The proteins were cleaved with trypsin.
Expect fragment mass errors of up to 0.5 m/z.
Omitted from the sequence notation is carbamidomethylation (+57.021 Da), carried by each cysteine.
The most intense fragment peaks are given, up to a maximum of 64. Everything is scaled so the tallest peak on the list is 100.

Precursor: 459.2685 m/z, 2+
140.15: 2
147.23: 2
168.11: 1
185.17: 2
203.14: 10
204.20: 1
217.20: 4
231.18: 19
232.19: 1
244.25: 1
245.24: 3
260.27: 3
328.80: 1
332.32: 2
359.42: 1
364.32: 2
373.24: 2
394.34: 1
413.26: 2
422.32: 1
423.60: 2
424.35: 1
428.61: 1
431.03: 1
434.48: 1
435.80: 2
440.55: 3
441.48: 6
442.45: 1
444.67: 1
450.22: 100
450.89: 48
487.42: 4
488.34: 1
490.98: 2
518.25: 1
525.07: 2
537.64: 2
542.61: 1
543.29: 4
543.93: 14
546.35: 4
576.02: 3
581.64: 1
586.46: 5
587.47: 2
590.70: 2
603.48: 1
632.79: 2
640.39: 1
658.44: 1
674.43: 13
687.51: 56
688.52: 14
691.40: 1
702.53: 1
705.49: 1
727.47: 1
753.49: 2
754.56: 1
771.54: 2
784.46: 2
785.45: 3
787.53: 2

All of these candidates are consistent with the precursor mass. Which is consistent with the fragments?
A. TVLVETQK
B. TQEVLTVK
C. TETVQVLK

Answer: C
The b and y ion matches total 5 for A, 4 for B and 12 for C.

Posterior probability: 99%
Peak identities:
203.14 → a2
231.18 → b2
260.27 → y2
332.32 → b3
450.22 → precursor-H2O^2
487.42 → y4
488.34 → y4 iso1
586.46 → y5
587.47 → y5 iso1
687.51 → y6
688.52 → y6 iso1
771.54 → b7